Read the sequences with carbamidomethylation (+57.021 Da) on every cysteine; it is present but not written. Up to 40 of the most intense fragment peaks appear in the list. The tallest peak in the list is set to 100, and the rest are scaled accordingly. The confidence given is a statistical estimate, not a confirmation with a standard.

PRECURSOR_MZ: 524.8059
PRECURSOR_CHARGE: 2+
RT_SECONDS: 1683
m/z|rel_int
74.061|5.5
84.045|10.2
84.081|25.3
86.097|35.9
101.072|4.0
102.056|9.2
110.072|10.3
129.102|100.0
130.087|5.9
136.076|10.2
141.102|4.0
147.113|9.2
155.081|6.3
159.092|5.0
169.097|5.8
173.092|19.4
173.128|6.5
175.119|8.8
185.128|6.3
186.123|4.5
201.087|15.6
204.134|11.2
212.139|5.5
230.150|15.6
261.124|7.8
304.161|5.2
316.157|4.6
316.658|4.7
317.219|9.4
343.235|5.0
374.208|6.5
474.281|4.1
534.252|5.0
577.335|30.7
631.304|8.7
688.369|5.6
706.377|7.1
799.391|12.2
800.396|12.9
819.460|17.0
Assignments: 147.113 [y1], 204.134 [y2], 317.219 [y3], 577.335 [y5], 706.377 [y6], 819.460 [y7], 474.281 [y8(2+)], 230.150 [b2], 343.235 [b3], 129.102 [y1-18], 130.087 [y1-17], 186.123 [y2-18], 688.369 [y6-18], 212.139 [b2-18], 74.061 [a1], 374.208 [internal-PYL], 84.045 [immonium E-18], 84.081 [immonium K-17], 86.097 [immonium L/I], 102.056 [immonium E], 136.076 [immonium Y]
Candidate: TKLEPYLGK [secure, 99%]
Modifications: none | Molecular formula: C49H81N11O14 | Error: +0.8 ppm | Backbone bonds with an ion: 7 of 8 | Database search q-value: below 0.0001 | Protein's organism: Myxococcus xanthus | Neutral mass: 1047.597 Da | Order not shown by the fragments: P5-Y6

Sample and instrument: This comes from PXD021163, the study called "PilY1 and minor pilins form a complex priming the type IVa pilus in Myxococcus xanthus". Source species: Myxococcus xanthus DK 1622. The sample: strain: DK1622 derivative. Cleaved with trypsin. Spectra from Q Exactive.